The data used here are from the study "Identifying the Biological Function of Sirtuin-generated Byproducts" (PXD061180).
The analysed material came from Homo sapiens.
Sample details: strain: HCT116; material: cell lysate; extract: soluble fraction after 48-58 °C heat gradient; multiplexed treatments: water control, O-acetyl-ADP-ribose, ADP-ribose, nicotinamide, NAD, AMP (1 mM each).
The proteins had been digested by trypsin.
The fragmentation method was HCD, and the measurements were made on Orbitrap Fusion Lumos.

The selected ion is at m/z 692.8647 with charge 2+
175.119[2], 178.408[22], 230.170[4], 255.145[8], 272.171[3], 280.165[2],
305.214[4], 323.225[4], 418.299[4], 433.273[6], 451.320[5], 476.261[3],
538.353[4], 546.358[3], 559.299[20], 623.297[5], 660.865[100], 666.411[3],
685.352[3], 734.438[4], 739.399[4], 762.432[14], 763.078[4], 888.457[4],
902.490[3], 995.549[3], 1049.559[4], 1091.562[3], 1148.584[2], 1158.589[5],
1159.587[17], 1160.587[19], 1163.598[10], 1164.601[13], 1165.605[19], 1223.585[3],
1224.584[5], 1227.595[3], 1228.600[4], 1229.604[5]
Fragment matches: 175.119 -> y1 | 272.171 -> y2 | 476.261 -> y4 | 623.297 -> y5 | 433.273 -> b1 | 546.358 -> b2 | 762.432 -> b4 | 255.145 -> y2-NH3 | 559.299 -> y5-CH4SO | 888.457 -> y8-CH4SO | 902.490 -> b6-CH4SO | 1049.559 -> b7-CH4SO | 734.438 -> a4 | 660.865 -> parent-CH4SO++ | 305.214 -> intact tag
Match: (tmtpro)-QLTDM(ox)GFPR
Conf.: fairly confident
Modified residues: a TMTpro tag on the N-terminus and oxidation on M5 | Explained intensity: 52% | Backbone bonds with an ion: 6 of 8 | Protein match: Trinucleotide repeat-containing gene 6C protein (TNRC6C, Q9HCJ0) | Position in protein: 1153-1161 | Species: Homo sapiens | Order not fixed by the main ion series: T3-D4, G6-F7